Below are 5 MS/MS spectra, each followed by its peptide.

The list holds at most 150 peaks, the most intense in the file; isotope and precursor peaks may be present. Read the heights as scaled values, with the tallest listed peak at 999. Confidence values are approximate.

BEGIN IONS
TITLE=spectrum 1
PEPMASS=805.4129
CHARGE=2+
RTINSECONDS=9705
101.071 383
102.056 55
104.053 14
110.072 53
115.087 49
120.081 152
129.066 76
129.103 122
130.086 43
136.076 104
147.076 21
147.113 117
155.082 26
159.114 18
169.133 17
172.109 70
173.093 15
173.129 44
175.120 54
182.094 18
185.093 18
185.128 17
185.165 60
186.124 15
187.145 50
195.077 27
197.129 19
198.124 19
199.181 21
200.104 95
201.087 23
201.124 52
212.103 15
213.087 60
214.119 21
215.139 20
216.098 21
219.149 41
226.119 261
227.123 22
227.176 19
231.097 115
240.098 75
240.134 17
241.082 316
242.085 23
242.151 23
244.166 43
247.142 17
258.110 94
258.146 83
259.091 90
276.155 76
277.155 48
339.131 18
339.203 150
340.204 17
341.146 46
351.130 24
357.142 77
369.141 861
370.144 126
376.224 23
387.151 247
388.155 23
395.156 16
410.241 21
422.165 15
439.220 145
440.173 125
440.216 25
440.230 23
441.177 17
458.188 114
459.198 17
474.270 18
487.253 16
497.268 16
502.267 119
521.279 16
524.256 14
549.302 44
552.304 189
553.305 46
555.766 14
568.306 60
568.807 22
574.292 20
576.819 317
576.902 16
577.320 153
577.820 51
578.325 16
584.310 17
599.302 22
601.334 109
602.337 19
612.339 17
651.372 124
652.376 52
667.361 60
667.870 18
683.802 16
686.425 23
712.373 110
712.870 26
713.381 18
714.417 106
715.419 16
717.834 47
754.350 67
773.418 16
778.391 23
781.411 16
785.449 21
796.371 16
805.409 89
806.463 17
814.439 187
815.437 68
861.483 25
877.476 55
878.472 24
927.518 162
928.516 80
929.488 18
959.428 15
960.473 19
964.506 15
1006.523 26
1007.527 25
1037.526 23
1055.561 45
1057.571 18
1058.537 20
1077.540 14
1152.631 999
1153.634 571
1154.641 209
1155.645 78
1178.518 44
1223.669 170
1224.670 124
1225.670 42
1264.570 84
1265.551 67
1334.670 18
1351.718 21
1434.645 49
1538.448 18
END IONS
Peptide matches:
- EEQAPQLYVLYEK | firm
Calculated monoisotopic mass: 1608.8035 Da | Protein's organism: Homo sapiens
Fragment annotation: 1152.631 y9, 369.141 b3-H2O, 1153.634 y9+i, 101.071 imm. Q, 576.819 y9^2, 241.082 b2-H2O, 226.119 internal PQ, 387.151 b3, 1154.641 y9+2i, 552.304 y4, 814.439 y6, 1223.669 y10, 927.518 y7, 577.320 y9^2+i, 339.203 internal PQL, 439.220 y3, 370.144 b3-H2O+i, 440.173 b4-H2O, 651.372 y5, 1224.670 y10+i, 129.103 y1-H2O, 502.267 internal PQLY, 147.113 y1, 231.097 a2, 458.188 b4, 601.334 internal PQLYV, 714.417 internal PQLYVL, 136.076 imm. Y, 200.104 internal QA, 258.110 internal EQ, 259.091 b2, 805.409 p^2, 258.146 y2-H2O, 928.516 y7+i, 1155.645 y9+3i, 276.155 y2, 240.098 internal EQ-H2O, 172.109 internal QA-CO, 815.437 y6+i, 667.361 y11-H2O^2, 568.306 y9-NH3^2, 102.056 a1, 652.376 y5+i, 577.820 y9^2+2i, 277.155 internal LY, 553.305 y4+i, 130.086 y1-NH3, 1225.670 y10+2i, 388.155 b3+i, 242.151 internal QL, 242.085 b2-H2O+i, 376.224 internal LYV, 227.123 internal PQ+i, 568.807 y9-NH3^2+i, 1351.718 y11, 410.241 internal APQL, 602.337 internal PQLYV+i, 198.124 internal PQ-CO, 1334.670 b11, 441.177 b4-H2O+i, 340.204 internal PQL+i, 612.339 y10^2, 715.419 internal PQLYVL+i, 578.325 y9^2+3i

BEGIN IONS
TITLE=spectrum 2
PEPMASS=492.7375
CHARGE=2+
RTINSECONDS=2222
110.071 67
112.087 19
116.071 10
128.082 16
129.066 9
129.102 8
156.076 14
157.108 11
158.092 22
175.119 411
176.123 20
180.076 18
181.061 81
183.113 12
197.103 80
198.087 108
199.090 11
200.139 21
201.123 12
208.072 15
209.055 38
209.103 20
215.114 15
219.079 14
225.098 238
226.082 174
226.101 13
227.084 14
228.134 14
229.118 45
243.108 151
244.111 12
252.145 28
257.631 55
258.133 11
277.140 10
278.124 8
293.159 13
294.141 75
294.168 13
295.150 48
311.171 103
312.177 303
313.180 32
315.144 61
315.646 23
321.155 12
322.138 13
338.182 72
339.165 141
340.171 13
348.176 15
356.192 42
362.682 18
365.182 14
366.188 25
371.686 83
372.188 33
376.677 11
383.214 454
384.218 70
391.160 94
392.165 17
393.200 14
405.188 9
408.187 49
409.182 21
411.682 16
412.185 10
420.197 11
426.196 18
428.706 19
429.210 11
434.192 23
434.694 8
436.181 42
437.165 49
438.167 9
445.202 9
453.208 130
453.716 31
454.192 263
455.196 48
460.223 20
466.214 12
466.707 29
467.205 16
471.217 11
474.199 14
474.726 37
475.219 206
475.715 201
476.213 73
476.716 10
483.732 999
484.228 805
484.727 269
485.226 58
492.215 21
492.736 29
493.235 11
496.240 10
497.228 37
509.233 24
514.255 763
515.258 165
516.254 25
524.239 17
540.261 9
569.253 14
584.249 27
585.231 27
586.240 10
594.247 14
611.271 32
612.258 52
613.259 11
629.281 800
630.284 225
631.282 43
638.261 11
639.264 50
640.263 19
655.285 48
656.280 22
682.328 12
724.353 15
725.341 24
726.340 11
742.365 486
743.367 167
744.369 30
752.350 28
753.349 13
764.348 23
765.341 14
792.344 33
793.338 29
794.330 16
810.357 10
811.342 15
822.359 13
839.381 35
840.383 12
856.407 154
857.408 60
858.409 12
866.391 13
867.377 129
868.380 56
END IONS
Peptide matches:
- QNLDMAHR | firm
Calculated monoisotopic mass: 983.4607 Da | Protein's organism: Homo sapiens
Fragment annotation: 483.732 p-H2O^2, 629.281 y5, 514.255 y4, 742.365 y6, 383.214 y3, 175.119 y1, 312.177 y2, 454.192 b4-NH3, 225.098 b2-H2O, 630.284 y5+i, 226.082 b2-NH3, 743.367 y6+i, 515.258 y4+i, 856.407 y7, 243.108 b2, 339.165 b3-NH3, 453.208 b4-H2O, 371.686 y6^2, 338.182 b3-H2O, 384.218 y3+i, 110.071 imm. H, 315.144 y5^2, 857.408 y7+i, 257.631 y4^2, 612.258 y5-NH3, 455.196 b4-NH3+i, 295.150 y2-NH3, 655.285 b6-H2O, 229.118 internal LD, 631.282 y5+2i, 356.192 b3, 497.228 y4-NH3, 839.381 y7-NH3, 792.344 b7-H2O, 372.188 y6^2+i, 611.271 y5-H2O, 313.180 y2+i, 744.369 y6+2i, 492.736 p^2, 584.249 b5-H2O, 585.231 b5-NH3, 366.188 y3-NH3, 725.341 y6-NH3, 315.646 y5^2+i, 158.092 y1-NH3, 200.139 internal NL-CO, 209.103 internal AH, 176.123 y1+i, 428.706 y7^2, 112.087 imm. R-NH3, 362.682 y6-H2O^2, 215.114 a2, 724.353 y6-H2O, 474.199 internal NLDM, 228.134 internal NL, 227.084 b2-NH3+i, 294.168 y2-H2O, 226.101 b2-H2O+i, 340.171 b3-NH3+i, 840.383 y7-NH3+i, 244.111 b2+i, 858.409 y7+2i, 201.123 internal LD-CO, 613.259 y5-NH3+i, 429.210 y7^2+i, 726.340 y6-NH3+i, 157.108 y1-H2O, 493.235 p^2+i, 420.197 y7-NH3^2, 471.217 b4, 258.133 y4^2+i, 810.357 b7

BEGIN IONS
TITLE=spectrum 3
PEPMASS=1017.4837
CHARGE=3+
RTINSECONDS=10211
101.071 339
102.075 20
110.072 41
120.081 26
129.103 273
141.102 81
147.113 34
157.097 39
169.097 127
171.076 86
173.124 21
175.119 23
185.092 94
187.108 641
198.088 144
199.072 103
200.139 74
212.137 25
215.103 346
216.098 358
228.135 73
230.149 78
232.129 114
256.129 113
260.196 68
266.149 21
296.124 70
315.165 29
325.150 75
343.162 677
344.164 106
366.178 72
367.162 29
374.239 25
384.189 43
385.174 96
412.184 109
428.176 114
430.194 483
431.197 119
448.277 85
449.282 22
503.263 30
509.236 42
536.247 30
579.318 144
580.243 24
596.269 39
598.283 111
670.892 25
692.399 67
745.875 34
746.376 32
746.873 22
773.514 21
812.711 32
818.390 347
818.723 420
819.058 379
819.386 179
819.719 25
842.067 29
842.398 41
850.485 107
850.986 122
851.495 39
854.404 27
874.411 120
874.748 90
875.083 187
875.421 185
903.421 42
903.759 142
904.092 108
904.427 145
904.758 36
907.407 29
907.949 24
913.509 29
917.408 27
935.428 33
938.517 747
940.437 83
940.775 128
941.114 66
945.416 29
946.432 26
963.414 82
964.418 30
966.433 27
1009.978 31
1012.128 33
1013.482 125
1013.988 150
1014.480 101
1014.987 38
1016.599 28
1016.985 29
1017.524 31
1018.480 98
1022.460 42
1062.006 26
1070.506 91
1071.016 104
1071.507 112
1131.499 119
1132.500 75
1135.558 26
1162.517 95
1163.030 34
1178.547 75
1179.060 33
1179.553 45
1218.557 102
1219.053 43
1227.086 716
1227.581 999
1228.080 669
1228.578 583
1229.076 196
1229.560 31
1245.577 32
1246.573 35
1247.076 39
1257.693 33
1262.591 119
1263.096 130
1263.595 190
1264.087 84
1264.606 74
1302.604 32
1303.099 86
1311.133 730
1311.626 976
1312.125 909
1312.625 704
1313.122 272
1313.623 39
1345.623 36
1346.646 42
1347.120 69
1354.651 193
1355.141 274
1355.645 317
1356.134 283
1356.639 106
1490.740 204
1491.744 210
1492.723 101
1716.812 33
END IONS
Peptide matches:
- DVQSPAPSENPDVSHPEEESNIIMSTKL | firm
Calculated monoisotopic mass: 3049.4186 Da | Protein's organism: Homo sapiens
Fragment annotation: 1227.581 y22^2+i, 1311.626 y24^2+i, 1312.125 y24^2+2i, 1311.133 y24^2, 1227.086 y22^2, 1312.625 y24^2+3i, 343.162 b3, 1228.080 y22^2+2i, 187.108 a2, 1228.578 y22^2+3i, 430.194 b4, 216.098 internal QS, 215.103 b2, 101.071 imm. Q, 1491.744 y13+i, 1490.740 y13, 1354.651 y25^2, 1263.595 y23^2+2i, 1013.988 y18^2+i, 198.088 internal QS-H2O, 579.318 y5, 1263.096 y23^2+i, 169.097 internal PA, 1013.482 y18^2, 1262.591 y23^2, 431.197 b4+i, 428.176 internal PSEN, 256.129 internal SPA, 598.283 b6, 412.184 b4-H2O, 344.164 b3+i, 1071.016 y19^2+i, 1218.557 y22-NH3^2, 385.174 internal APSE, 185.092 internal SP, 1070.506 y19^2, 1303.099 y24-NH3^2+i, 448.277 y4, 1264.087 y23^2+3i, 141.102 internal PA-CO, 230.149 internal TK, 1178.547 y21^2, 325.150 b3-H2O, 200.139 internal VQ-CO, 228.135 internal VQ, 260.196 y2, 692.399 y6, 1219.053 y22-NH3^2+i, 384.189 internal QSPA, 509.236 b5-H2O, 110.072 imm. H, 596.269 internal PAPSEN, 157.097 internal SP-CO, 1345.623 b25^2, 745.875 y13^2, 746.376 y13^2+i, 1302.604 y24-NH3^2, 536.247 internal PDVSH, 315.165 a3, 1062.006 y19-NH3^2, 212.137 internal TK-H2O, 449.282 y4+i, 746.873 y13^2+2i, 266.149 internal PAP, 102.075 imm. Q+i

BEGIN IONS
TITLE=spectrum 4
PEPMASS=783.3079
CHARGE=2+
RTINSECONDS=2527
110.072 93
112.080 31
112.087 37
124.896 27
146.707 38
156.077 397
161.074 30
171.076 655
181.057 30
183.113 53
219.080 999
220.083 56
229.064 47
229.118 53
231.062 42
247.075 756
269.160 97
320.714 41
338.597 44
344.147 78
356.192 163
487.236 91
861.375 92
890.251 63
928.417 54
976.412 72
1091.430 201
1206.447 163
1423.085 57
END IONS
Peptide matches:
- DMLDDDGDTTMSLH | firm
Calculated monoisotopic mass: 1564.6021 Da | Protein's organism: Homo sapiens
Fragment annotation: 219.080 a2, 247.075 b2, 156.077 y1, 1091.430 y10, 1206.447 y11, 356.192 y3, 269.160 y2, 110.072 imm. H, 861.375 y8, 487.236 y4, 344.147 internal LDD, 976.412 y9, 220.083 a2+i, 229.118 internal LD, 229.064 b2-H2O, 231.062 internal DD

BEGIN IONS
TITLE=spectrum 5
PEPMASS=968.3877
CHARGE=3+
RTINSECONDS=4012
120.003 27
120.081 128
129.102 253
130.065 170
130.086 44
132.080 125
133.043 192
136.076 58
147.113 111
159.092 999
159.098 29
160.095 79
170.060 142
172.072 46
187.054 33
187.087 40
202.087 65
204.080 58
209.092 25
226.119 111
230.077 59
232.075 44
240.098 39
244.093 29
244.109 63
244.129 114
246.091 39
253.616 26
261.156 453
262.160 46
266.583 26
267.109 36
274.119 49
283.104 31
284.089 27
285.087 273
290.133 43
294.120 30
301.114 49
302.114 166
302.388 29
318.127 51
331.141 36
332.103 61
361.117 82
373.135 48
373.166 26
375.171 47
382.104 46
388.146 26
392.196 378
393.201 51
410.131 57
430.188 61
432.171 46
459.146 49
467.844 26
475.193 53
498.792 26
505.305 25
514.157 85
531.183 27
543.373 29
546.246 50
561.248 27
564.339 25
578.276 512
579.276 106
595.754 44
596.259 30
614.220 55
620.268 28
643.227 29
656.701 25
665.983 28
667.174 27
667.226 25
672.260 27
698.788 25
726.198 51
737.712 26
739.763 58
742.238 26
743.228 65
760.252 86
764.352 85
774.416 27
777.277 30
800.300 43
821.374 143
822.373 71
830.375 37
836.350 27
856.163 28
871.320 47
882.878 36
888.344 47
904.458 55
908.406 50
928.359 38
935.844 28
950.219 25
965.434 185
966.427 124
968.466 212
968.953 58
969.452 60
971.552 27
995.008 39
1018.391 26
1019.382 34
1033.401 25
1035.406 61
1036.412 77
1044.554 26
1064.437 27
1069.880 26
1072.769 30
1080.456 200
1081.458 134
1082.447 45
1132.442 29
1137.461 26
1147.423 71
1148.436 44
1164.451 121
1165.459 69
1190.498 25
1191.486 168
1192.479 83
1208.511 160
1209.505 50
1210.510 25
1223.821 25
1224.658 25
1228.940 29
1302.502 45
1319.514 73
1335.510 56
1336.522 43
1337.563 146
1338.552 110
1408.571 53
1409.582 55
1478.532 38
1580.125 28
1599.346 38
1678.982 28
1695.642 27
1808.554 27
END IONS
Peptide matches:
- WDNDNDKFEGNC[+57.0215]AEQDGSGWWMNK | firm
Calculated monoisotopic mass: 2902.1348 Da | Protein's organism: Homo sapiens
Fragment annotation: 159.092 imm. W, 578.276 y4, 261.156 y2, 392.196 y3, 129.102 y1-H2O, 1080.456 y9, 133.043 imm. C(cam), 965.434 y8, 1191.486 y10-NH3, 302.114 b2, 1208.511 y10, 1337.563 y11, 821.374 y6, 1081.458 y9+i, 120.081 imm. F, 1164.451 b9, 244.129 y2-NH3, 147.113 y1, 579.276 y4+i, 760.252 b6, 764.352 y5, 514.157 b4-NH3, 361.117 internal C[+57.0215]AE, 160.095 imm. W+i, 1036.412 b8+i, 1147.423 b9-NH3, 822.373 y6+i, 1165.459 b9+i, 743.228 b6-NH3, 244.109 internal GW, 1035.406 b8, 430.188 internal GWW, 332.103 internal GNC[+57.0215], 230.077 internal DN, 739.763 b12-NH3^2, 204.080 internal C[+57.0215]A-CO, 1335.510 b11, 318.127 internal WM, 393.201 y3+i, 1209.505 y10+i, 908.406 y7, 274.119 a2, 301.114 internal EGN, 459.146 internal DNDN, 373.135 internal EQD, 871.320 b7-NH3, 888.344 b7, 375.171 y3-NH3, 262.160 y2+i, 432.171 internal WMN, 172.072 internal GN, 232.075 internal C[+57.0215]A, 1148.436 b9-NH3+i, 595.754 y10-H2O^2, 130.086 y1-NH3, 290.133 internal WM-CO, 1336.522 b11+i, 246.091 internal MN, 1478.532 b12-NH3, 331.141 internal SGW, 283.104 internal EGN-H2O, 596.259 y10-H2O^2+i, 244.093 internal QD, 531.183 b4, 561.248 y4-NH3, 1695.642 b14, 388.146 internal QDGS, 1018.391 b8-NH3, 742.238 b6-H2O, 373.166 internal WW, 1210.510 y10+2i, 1190.498 y10-H2O

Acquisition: Sample organism: Homo sapiens. The fragments were produced by HCD.